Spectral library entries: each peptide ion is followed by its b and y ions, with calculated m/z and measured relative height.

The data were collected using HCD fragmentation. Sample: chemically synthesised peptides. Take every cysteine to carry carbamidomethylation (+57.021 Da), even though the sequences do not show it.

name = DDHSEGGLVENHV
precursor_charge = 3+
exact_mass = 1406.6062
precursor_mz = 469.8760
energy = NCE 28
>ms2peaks
mass=118.086, height=10 [y1]
mass=255.145, height=20 [y2]
mass=299.153, height=33 [y5(2+)]
mass=349.622, height=4 [b7(2+)]
mass=355.695, height=3 [y6(2+)]
mass=368.120, height=6 [b3]
mass=369.188, height=22 [y3]
mass=406.164, height=4 [b8(2+)]
mass=455.152, height=7 [b4]
mass=498.231, height=85 [y4]
mass=584.195, height=7 [b5]
mass=597.299, height=76 [y5]
mass=641.216, height=6 [b6]
mass=698.238, height=100 [b7]
mass=710.383, height=4 [y6]
mass=811.322, height=65 [b8]
mass=824.426, height=2 [y8]
mass=910.390, height=3 [b9]

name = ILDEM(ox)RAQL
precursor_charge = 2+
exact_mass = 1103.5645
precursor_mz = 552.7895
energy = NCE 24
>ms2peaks
mass=132.102, height=2 [y1]
mass=227.175, height=38 [b2]
mass=260.160, height=5 [y2]
mass=331.198, height=1 [y3]
mass=342.202, height=8 [b3]
mass=423.213, height=2 [b7(2+)]
mass=439.705, height=4 [y7(2+)]
mass=471.245, height=3 [b4]
mass=487.242, height=36 [b8(2+)]
mass=496.247, height=15 [y8(2+)]
mass=618.280, height=1 [b5]
mass=634.334, height=8 [y5]
mass=763.377, height=12 [y6]
mass=774.381, height=3 [b6]
mass=845.419, height=11 [b7]
mass=878.404, height=100 [y7]
mass=973.477, height=4 [b8]
mass=991.488, height=18 [y8]

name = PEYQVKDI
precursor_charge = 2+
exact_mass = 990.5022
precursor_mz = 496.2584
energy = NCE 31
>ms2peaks
mass=132.102, height=17 [y1]
mass=227.103, height=100 [b2]
mass=247.129, height=33 [y2]
mass=373.198, height=2 [b6(2+)]
mass=375.224, height=58 [y3]
mass=390.166, height=32 [b3]
mass=430.711, height=58 [b7(2+)]
mass=474.292, height=29 [y4]
mass=518.225, height=72 [b4]
mass=602.351, height=9 [y5]
mass=617.293, height=35 [b5]
mass=765.414, height=43 [y6]
mass=860.415, height=9 [b7]
mass=894.457, height=22 [y7]

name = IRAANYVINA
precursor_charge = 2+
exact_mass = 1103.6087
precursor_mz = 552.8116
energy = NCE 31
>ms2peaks
mass=204.098, height=52 [y2]
mass=270.192, height=1 [b2]
mass=317.182, height=13 [y3]
mass=345.190, height=14 [b6(2+)]
mass=394.724, height=12 [b7(2+)]
mass=412.267, height=2 [b4]
mass=451.266, height=1 [b8(2+)]
mass=508.288, height=4 [b9(2+)]
mass=526.310, height=12 [b5]
mass=689.373, height=76 [b6]
mass=788.441, height=100 [b7]
mass=901.525, height=55 [b8]
mass=1015.568, height=1 [b9]